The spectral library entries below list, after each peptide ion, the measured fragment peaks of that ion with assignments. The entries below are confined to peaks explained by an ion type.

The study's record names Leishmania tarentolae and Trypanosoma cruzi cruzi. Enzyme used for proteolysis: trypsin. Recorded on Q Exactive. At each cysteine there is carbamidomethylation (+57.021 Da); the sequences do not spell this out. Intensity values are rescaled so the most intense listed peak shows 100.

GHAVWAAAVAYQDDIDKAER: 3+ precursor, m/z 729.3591
266.125|100 b3
195.087|96 b2
1323.619|72 y11
764.383|55 b8
1252.573|55 y10
961.462|48 y8
1089.518|44 y9
503.293|35 y4
846.431|30 y7
365.193|28 b4
167.092|26 a2
693.346|24 b7
731.403|23 y6
175.119|22 y1
382.694|21 b8^2+
1422.688|21 y12
662.306|20 y11^2+
622.307|19 b6
618.322|19 y5
934.487|18 b10
400.198|16 int. WAAA
159.091|13 W immonium
782.883|13 y14^2+
711.840|12 y12^2+
337.198|12 a4
863.449|11 b9
209.103|11 int. HA
214.118|10 int. AAA
626.794|10 y10^2+
Match confidence: 0.99

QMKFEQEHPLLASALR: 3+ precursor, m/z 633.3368
840.529|100 y8
627.666|77 parent-NH3^3+
630.393|49 y6
517.309|27 y5
756.403|26 y13^2+ isotope
183.149|24 int. PL-CO
627.335|18 parent-H2O^3+
420.769|18 y8^2+
743.480|17 y7
755.901|17 y13^2+
520.735|16 b8-H2O^2+
211.145|14 int. PL
819.956|13 y14^2+
446.274|11 y4
175.119|10 y1
242.095|10 b2-H2O
682.369|8 y12^2+
518.240|8 b4-NH3
977.594|8 y9
569.758|7 b9-NH3^2+
1040.458|6 b8-H2O
Match confidence: 0.99

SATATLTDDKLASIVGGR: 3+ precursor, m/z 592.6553
131.082|100 a2
659.384|70 y7
159.077|63 b2
588.347|62 y6
388.230|52 y4
289.162|43 y3
772.468|42 y8
242.114|34 b3-H2O
145.097|29 int. AT-CO
260.124|28 b3
173.092|28 int. AT
187.144|23 int. TL-CO
313.151|22 b4-H2O
501.315|21 y5
723.402|17 y14^2+
1231.666|16 y12
215.139|15 int. TL
900.567|14 y9
256.129|13 int. TAT-H2O
274.140|12 int. TAT
244.129|12 int. DK
1130.622|12 y11
414.198|10 b5-H2O
809.441|10 y16^2+
616.334|9 y12^2+
175.119|9 y1
155.082|8 int. AT-H2O
214.118|7 int. VGG
Match confidence: 0.99

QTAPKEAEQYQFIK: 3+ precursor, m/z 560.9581
129.102|100 y1-H2O
147.113|88 y1
136.076|65 Y immonium
130.086|61 y1-NH3
120.081|57 F immonium
226.155|48 int. PK
698.389|39 y5
283.141|30 b3-H2O
407.265|29 y3
292.130|28 int. QY
260.197|25 y2
826.447|23 y6
426.237|23 int. APKE
555.276|21 int. PKEAE
212.103|18 b2-H2O
709.358|17 b7-NH3
535.324|17 y4
439.199|16 int. YQF
638.317|16 b6-NH3
355.199|15 int. PKE
809.421|15 y6-NH3
1155.571|14 y9
518.301|14 y4-NH3
213.087|14 b2-NH3
1026.527|11 y8
955.489|11 y7
173.093|11 int. TA
201.087|10 int. EA
297.193|9 int. APK
202.119|9 a2
Match confidence: 0.99